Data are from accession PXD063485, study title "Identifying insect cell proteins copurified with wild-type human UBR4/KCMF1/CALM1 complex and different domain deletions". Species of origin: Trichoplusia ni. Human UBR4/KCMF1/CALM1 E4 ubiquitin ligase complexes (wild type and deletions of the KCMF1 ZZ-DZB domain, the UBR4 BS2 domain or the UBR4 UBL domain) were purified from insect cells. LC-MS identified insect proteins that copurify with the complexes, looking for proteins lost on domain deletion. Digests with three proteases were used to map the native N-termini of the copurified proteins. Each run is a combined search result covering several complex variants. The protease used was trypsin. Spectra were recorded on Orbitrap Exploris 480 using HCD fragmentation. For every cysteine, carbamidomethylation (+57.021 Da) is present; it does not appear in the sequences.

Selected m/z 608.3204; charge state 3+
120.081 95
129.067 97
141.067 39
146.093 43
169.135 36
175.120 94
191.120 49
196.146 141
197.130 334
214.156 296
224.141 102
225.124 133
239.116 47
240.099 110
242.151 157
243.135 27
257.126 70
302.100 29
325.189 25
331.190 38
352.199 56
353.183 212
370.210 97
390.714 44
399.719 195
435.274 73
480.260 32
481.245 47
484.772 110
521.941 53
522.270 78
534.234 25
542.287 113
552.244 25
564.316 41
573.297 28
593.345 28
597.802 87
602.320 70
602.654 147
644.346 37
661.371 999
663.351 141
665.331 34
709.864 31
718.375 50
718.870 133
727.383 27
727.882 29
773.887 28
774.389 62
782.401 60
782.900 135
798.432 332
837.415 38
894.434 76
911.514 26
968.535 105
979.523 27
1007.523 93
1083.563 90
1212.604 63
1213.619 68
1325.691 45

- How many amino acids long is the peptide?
  15 residues long.

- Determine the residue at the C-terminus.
  Arginine, i.e. R.

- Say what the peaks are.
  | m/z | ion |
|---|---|
| 175.120 | y1 |
| 435.274 | y3 |
| 564.316 | y4 |
| 661.371 | y5 |
| 331.190 | y5++ |
| 798.432 | y6 |
| 399.719 | y6++ |
| 911.514 | y7 |
| 968.535 | y8 |
| 484.772 | y8++ |
| 1083.563 | y9 |
| 542.287 | y9++ |
| 1212.604 | y10 |
| 1325.691 | y11 |
| 663.351 | y11++ |
| 727.383 | y12++ |
| 242.151 | b2 |
| 370.210 | b3 |
| 644.346 | y5-NH3 |
| 390.714 | y6-H2O++ |
| 597.802 | y10-H2O++ |
| 718.375 | y12-H2O++ |
| 718.870 | y12-NH3++ |
| 782.401 | y13-H2O++ |
| 782.900 | y13-NH3++ |
| 224.141 | b2-H2O |
| 225.124 | b2-NH3 |
| 352.199 | b3-H2O |
| 353.183 | b3-NH3 |
| 480.260 | b4-H2O |
| 481.245 | b4-NH3 |
| 593.345 | b5-H2O |
| 837.415 | b7-H2O |
| 894.434 | b8-H2O |
| 1007.523 | b9-H2O |
| 214.156 | a2 |
| 602.320 | precursor-H2O+++ |
| 243.135 | LE internal |
| 257.126 | QQ internal |
| 302.100 | EDG internal |
| 120.081 | imm. F |
| 602.654 | precursor-H2O+++ isotope |
| 727.882 | y12++ isotope |

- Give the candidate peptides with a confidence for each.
  QLQQLEDGIHPEFLR - firm, 99%